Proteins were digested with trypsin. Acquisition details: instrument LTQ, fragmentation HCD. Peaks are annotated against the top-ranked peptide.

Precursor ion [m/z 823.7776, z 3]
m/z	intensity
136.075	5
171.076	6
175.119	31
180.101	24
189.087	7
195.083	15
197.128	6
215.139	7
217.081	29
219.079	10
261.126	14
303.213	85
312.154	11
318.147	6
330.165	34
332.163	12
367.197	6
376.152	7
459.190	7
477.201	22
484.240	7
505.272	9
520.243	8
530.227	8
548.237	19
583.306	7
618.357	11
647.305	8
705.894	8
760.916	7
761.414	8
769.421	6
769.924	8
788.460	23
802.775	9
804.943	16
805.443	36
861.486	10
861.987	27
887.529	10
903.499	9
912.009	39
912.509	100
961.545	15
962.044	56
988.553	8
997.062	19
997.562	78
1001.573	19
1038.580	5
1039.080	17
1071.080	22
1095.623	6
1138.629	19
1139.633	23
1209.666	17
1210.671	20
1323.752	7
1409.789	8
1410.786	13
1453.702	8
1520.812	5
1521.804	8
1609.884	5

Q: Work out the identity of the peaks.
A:
m/z 175.119: y1
m/z 303.213: y2
m/z 505.272: y4
m/z 618.357: y5
m/z 788.460: y7
m/z 887.529: y8
m/z 1001.573: y9
m/z 1138.629: y10
m/z 1209.666: y11
m/z 1409.789: y13
m/z 769.421: y14++
m/z 804.943: y15++
m/z 861.486: y16++
m/z 912.009: y17++
m/z 961.545: y18++
m/z 997.062: y19++
m/z 217.081: b2
m/z 330.165: b3
m/z 477.201: b4
m/z 548.237: b5
m/z 647.305: b6
m/z 1520.812: y14-NH3
m/z 760.916: y14-NH3++
m/z 903.499: y17-NH3++
m/z 988.553: y19-NH3++
m/z 312.154: b3-H2O
m/z 459.190: b4-H2O
m/z 484.240: b5-CH4SO
m/z 530.227: b5-H2O
m/z 583.306: b6-CH4SO
m/z 189.087: a2
m/z 520.243: a5
m/z 197.128: int. TL-H2O
m/z 215.139: int. TL
m/z 219.079: int. M(+15.99)A
m/z 261.126: int. LM(+15.99)
m/z 318.147: int. M(+15.99)AV
m/z 332.163: int. LM(+15.99)A
m/z 376.152: int. DLM(+15.99)
m/z 761.414: y14-NH3++ isotope
m/z 769.924: y14++ isotope
m/z 1139.633: y10 isotope
m/z 1210.671: y11 isotope
m/z 1410.786: y13 isotope
m/z 1521.804: y14-NH3 isotope

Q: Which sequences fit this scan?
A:
1. TDLM(+15.99)AVTLAQSLAHNVGIISDKR, 99%

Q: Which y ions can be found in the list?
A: y1, y2, y4, y5, y7, y8, y9, y10, y11, y13, y14, y15, y16, y17, y18 and y19.

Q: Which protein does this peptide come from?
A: Disintegrin and metalloproteinase domain-containing protein 22 (Adam22, Q9R1V6), residues 361 to 383.

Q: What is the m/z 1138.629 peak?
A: m/z 1138.629 = y10; the last 10 residues (HNVGIISDKR), charge 1+.

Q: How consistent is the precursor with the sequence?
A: That is an error of +2.1 ppm, since the calculated m/z is 823.7758.